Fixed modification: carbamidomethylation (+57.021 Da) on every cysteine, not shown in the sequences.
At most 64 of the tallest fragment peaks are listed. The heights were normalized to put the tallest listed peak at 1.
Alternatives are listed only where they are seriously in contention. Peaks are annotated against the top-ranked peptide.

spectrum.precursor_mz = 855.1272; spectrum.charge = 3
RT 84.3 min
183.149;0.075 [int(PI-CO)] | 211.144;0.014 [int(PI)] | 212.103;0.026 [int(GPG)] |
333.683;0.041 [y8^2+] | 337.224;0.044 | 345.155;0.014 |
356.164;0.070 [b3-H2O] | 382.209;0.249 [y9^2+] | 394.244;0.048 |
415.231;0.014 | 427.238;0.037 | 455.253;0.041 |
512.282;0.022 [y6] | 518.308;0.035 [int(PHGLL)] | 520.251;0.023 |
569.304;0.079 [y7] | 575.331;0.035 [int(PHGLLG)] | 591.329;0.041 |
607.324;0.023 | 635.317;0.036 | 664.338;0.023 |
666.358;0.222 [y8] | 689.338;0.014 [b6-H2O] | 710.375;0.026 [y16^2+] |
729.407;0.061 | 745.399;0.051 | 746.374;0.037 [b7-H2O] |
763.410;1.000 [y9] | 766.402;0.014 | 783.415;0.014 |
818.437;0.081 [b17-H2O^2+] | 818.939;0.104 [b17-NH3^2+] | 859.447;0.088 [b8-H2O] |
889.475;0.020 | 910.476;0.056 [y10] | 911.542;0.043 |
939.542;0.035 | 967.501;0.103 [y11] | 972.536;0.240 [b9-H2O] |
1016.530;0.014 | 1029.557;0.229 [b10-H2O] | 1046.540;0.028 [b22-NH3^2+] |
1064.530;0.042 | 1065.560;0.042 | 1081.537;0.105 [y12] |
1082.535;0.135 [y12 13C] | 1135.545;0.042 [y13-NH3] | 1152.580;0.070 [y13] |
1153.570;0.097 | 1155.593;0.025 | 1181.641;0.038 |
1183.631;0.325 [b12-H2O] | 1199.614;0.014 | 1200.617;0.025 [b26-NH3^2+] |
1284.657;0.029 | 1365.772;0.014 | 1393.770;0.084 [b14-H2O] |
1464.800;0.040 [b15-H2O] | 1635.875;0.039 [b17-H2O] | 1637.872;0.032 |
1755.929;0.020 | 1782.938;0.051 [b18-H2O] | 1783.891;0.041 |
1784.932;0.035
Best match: Q(deam)MLVPHGLLGPGPIANGFPPGGPGGPK, possible, 60% / QMLVPHGLLGPGPIANGFPPGGPGGPK selected as M+1, unlikely, 30%
A deamidated peptide is hard to tell from a heavier isotope of the unmodified one.
Source protein: Serine/threonine-protein phosphatase 1 regulatory subunit 10 (PPP1R10, Q96QC0); Precursor neutral mass: 2562.360 Da

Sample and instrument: The sample originates from Homo sapiens. Recorded for this sample: strain: U2OS; treatment: untreated; time: 0 h; extract: His10-SUMO-2 conjugate purification (denaturing). Peptides were produced with trypsin as the protease. Fragmentation type: HCD.